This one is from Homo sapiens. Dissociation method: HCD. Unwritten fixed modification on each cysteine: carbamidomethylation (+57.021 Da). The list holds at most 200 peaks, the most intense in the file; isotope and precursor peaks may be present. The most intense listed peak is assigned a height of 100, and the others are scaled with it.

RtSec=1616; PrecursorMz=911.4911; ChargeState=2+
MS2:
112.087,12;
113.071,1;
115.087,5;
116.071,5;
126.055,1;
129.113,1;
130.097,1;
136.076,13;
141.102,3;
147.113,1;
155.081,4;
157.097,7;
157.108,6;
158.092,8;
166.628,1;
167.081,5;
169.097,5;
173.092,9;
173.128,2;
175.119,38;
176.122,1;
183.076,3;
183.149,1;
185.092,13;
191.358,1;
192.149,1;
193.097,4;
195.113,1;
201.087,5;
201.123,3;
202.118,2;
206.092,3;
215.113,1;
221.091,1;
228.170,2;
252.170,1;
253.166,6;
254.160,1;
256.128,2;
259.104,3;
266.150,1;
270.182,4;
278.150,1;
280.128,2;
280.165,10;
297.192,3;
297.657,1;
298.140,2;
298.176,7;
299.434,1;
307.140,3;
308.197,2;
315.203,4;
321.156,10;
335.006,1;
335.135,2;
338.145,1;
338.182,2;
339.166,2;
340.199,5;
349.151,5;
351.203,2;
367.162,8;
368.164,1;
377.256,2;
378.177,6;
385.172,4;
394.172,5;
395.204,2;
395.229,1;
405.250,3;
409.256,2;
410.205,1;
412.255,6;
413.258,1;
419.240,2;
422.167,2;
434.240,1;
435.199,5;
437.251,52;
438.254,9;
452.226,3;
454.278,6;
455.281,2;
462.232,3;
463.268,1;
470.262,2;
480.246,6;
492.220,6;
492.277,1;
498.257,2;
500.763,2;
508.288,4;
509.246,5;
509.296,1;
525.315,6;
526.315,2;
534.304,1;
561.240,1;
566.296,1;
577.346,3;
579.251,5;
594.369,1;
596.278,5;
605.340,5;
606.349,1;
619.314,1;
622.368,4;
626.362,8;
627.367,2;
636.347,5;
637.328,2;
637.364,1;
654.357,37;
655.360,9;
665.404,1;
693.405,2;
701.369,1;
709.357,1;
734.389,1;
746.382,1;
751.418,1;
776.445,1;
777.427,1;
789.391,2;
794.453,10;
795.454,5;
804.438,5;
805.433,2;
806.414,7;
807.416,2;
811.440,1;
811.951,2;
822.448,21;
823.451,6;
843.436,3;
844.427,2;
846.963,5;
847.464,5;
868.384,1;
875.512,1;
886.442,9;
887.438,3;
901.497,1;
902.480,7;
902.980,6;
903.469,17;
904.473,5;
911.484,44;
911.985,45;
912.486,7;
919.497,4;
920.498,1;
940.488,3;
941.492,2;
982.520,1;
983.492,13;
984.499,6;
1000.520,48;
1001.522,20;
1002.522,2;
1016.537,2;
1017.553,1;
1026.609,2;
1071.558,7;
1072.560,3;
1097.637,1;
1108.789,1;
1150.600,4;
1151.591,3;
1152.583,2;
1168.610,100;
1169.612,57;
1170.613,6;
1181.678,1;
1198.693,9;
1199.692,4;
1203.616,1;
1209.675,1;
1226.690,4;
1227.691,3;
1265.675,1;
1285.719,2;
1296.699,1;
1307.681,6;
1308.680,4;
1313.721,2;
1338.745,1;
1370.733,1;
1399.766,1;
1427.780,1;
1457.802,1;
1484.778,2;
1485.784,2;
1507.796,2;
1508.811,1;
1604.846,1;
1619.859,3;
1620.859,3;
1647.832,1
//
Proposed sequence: EAPSLRPAPPPISGGGYR (prob. 99%)
Modifications: none
Mass error: +7.9 ppm
Matched intensity: 79%
Bond coverage: 17 of 17
Protein: Fibrinogen beta chain (FGB, P02675)
Annotation: y1 +R = 175.119; y2 +Y = 338.182; y3 +G = 395.204; y4 +G = 452.226; y5 +G = 509.246; y6 +S = 596.278; y7 +I = 709.357; y8 +P = 806.414; y9 +P = 903.469; y10 +P = 1000.520; y10++ = 500.763; y11 +A = 1071.558; y12 +P = 1168.610; y16++ = 811.440; y17++ +A = 846.963; b2 +EA = 201.087; b3 +P = 298.140; b4 +S = 385.172; b5 +L = 498.257; b6 +R = 654.357; b8 +PA = 822.448; b9 +P = 919.497; b12 +PPI = 1226.690; b13 +S = 1313.721; b14 +G = 1370.733; b16 +GG = 1484.778; y1-H2O = 157.108; y1-NH3 = 158.092; y2-NH3 = 321.156; y3-NH3 = 378.177; y4-NH3 = 435.199; y5-NH3 = 492.220; y6-NH3 = 579.251; y8-NH3 = 789.391; y9-NH3 = 886.442; y10-NH3 = 983.492; y12-H2O = 1150.600; y13-NH3 = 1307.681; y15-NH3 = 1507.796; y16-NH3 = 1604.846; b2-H2O = 183.076; b3-H2O = 280.128; b4-H2O = 367.162; b5-H2O = 480.246; b6-H2O = 636.347; b6-NH3 = 637.328; b7-NH3 = 734.389; b8-H2O = 804.438; b9-H2O = 901.497; b12-NH3++ = 605.340; b13-NH3 = 1296.699; a2 = 173.092; a5 = 470.262; a6 = 626.362; a8 = 794.453; a12 = 1198.693; a13 = 1285.719; prec-H2O++ = 902.480; prec++ = 911.484; internal-AP-CO = 141.102; internal-PS-CO = 157.097; internal-PS-H2O = 167.081; internal-AP = 169.097; internal-SL-CO = 173.128; internal-PS = 185.092; internal-GY-CO = 193.097; internal-PP = 195.113; internal-SL = 201.123; internal-GY = 221.091; internal-RP = 254.160; internal-APS = 256.128; internal-SGGG = 259.104; internal-PAP = 266.150; internal-PSL-H2O = 280.165; internal-PSL = 298.176; internal-PPI = 308.197; internal-GGGY = 335.135; internal-PPIS = 395.229; internal-PPPI = 405.250; internal-PSLR = 454.278; internal-PSLRPA = 622.368; imm. R-NH3 = 112.087; imm. R = 129.113; imm. Y = 136.076; y1 isotope = 176.122; b4-H2O isotope = 368.164; internal-PSLR isotope = 455.281; a6 isotope = 627.367; b6 isotope = 655.360; a8 isotope = 795.454; y8 isotope = 807.416; b8 isotope = 823.451; y17++ isotope = 847.464; y9-NH3 isotope = 887.438; prec-H2O++ isotope = 902.980; y9 isotope = 904.473; prec++ isotope = 911.985; prec++ 2nd isotope = 912.486; b9 isotope = 920.498; y10-NH3 isotope = 984.499; y10 isotope = 1001.522; y10 2nd isotope = 1002.522; y11 isotope = 1072.560; y12 isotope = 1169.612; y12 2nd isotope = 1170.613; a12 isotope = 1199.692; b12 isotope = 1227.691; y13-NH3 isotope = 1308.680; b16 isotope = 1485.784; y15-NH3 isotope = 1508.811